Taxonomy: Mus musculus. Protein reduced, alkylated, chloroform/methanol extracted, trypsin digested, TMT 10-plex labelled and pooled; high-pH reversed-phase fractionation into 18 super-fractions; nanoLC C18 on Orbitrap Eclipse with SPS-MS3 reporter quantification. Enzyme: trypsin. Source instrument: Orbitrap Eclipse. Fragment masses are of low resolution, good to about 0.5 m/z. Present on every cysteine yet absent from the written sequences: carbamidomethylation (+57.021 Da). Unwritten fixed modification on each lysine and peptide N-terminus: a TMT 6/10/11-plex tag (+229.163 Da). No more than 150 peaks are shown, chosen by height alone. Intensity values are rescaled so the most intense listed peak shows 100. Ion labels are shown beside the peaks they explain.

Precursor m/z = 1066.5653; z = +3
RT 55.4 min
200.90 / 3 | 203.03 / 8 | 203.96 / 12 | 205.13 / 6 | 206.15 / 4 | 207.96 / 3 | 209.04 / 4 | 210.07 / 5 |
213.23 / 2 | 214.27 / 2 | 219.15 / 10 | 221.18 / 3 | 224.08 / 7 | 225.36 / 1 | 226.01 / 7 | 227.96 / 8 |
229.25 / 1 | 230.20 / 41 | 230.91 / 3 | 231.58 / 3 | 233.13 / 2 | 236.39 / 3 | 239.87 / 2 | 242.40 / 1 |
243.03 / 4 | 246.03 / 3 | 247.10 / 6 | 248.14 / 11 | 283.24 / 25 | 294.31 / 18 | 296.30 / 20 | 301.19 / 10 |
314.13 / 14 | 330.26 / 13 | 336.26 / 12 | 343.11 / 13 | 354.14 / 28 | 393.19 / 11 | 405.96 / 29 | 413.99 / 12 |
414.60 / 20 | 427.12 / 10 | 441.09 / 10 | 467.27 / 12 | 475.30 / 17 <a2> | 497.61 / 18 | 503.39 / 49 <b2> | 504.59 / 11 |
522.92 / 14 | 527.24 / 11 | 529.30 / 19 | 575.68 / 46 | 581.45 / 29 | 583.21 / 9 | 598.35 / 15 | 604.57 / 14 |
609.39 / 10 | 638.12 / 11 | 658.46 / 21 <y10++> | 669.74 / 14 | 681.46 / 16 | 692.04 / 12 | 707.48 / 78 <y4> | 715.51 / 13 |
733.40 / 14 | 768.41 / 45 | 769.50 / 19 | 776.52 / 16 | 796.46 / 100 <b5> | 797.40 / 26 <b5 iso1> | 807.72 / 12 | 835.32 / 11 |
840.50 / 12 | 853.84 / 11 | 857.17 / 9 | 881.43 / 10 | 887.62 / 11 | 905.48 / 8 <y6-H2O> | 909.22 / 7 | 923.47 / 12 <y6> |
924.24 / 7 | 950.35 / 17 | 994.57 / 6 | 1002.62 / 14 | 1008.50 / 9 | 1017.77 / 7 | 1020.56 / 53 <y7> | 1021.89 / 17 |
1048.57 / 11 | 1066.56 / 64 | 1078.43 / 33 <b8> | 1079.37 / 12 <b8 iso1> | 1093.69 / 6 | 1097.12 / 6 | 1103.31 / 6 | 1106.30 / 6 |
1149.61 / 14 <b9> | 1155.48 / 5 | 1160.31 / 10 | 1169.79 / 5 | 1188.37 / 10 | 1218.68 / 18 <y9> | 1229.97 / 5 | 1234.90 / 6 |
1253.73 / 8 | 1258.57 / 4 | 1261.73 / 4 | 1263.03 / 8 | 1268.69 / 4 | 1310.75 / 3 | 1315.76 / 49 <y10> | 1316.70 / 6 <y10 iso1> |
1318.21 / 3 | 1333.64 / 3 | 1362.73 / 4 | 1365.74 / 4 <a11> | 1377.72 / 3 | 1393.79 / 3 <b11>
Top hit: LCPPVPGQALMGM(ox)VVSPPTPSEPSFK (65%) / LCPPVPGQALM(ox)GMVVSPPTPSEPSFK (35%)
Same sequence; the site is what is uncertain.
Protein match: Alanine aminotransferase 1 (Gpt, Q8QZR5)
Protein's organism: Mus musculus
Neutral mass: 3196.674 Da